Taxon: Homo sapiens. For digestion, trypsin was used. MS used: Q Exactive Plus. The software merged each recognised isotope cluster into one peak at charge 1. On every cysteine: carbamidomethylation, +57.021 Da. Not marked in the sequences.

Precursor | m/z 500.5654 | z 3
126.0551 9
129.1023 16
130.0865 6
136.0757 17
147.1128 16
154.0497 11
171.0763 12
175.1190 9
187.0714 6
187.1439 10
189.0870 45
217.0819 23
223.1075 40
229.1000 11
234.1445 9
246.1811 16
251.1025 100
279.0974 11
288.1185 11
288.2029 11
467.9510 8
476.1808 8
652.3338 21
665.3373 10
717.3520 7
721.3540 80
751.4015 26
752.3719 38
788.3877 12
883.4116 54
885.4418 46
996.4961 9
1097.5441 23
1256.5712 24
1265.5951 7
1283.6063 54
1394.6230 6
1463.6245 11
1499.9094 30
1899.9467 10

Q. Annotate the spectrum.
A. {"175.1190": "y1", "189.0870": "a2", "217.0819": "b2", "288.1185": "int. GET", "665.3373": "y6", "752.3719": "y7", "883.4116": "y8", "996.4961": "y9", "1097.5441": "y10", "1265.5951": "y12-H2O", "1283.6063": "y12"}

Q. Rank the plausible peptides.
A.
1. SEGETIMSSSMGKR 99%

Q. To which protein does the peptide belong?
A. Coatomer subunit delta (ARCN1, P48444), residues 244 to 257.